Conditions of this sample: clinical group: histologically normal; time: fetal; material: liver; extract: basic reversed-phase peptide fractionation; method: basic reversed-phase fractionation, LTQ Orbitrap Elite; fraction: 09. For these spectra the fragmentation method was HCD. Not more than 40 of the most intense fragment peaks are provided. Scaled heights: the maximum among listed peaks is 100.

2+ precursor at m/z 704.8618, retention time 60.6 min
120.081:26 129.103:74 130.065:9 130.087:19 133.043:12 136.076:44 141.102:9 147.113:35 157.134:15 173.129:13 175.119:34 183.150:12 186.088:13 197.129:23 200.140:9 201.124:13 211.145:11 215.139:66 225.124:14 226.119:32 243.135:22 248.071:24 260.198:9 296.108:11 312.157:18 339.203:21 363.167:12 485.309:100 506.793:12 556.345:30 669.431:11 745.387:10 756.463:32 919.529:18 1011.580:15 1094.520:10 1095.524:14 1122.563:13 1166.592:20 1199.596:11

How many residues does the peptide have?
A total of 12 residues.

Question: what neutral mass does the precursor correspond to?
1407.709 Da, the result of (m/z minus 1.00728) times 2.

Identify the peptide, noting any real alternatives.
ELSC(+57.02)YSLAPQIK (99%)

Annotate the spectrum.
y4: 485.309
y1-H2O: 129.103
a2: 215.139
imm. Y: 136.076
y1: 147.113
y7: 756.463
internal-PQ: 226.119
y5: 556.345
internal-SC(+57.02): 248.071
b2: 243.135
internal-PQI: 339.203
y10: 1166.592
y1-NH3: 130.087
y8: 919.529
b3-H2O: 312.157
b2-H2O: 225.124
internal-LS-CO: 173.129
internal-LS: 201.124
imm. C(cam): 133.043
y6: 669.431
y2: 260.198

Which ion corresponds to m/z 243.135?
That's b2 at m/z 243.135, in other words the first 2 residues (EL), charge 1+.